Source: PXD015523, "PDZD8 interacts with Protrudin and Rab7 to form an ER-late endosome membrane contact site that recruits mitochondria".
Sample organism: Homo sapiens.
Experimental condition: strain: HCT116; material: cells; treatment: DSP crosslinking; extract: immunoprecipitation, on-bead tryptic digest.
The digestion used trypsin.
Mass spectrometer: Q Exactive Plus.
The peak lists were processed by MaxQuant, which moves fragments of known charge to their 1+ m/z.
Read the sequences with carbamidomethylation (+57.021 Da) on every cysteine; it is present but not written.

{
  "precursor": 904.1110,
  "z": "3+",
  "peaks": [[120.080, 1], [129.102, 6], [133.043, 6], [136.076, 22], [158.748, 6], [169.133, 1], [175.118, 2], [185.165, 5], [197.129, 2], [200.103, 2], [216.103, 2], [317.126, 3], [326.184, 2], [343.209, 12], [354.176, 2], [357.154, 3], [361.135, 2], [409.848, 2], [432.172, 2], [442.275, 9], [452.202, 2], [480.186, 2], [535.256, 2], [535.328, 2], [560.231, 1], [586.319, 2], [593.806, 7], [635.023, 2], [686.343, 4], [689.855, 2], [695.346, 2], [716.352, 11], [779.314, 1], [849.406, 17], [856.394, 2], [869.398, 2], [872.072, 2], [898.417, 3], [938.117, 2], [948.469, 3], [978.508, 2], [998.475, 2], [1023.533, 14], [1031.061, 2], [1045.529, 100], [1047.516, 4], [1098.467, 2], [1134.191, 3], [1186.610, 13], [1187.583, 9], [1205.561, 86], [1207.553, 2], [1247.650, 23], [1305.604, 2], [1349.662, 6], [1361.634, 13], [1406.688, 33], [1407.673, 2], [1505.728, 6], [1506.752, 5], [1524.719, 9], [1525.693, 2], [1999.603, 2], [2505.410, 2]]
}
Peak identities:
1045.529,y9
1205.561,y10
1406.688,b14
136.076,imm(Y)
849.406,y7
1023.533,b11
1361.634,y12
1186.610,b12
343.209,y3
716.352,b8
1524.719,y13
442.275,y4
593.806,b12^2
1349.662,b13
133.043,imm(C(cam))
686.343,y6
948.469,y8
898.417,p-NH3^3
317.126,int(GVC)
695.346,b14-NH3^2
200.103,b3
175.118,y1
480.186,int(YGVC)
197.129,int(PV)
326.184,y3-NH3
354.176,b5-H2O
169.133,int(PV-CO)
Proposed sequence: AGATASKEPPLYYGVCPVYEDVPAR (almost certain, 99%)
Modifications: only the fixed ones; Formula: C122H184N30O38S; Calculated monoisotopic mass: 2709.3109 Da; Precursor mass error: +0.1 ppm; Bonds covered: 14 of 24; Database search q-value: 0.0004; Species: Homo sapiens; Neutral mass: 2709.311 Da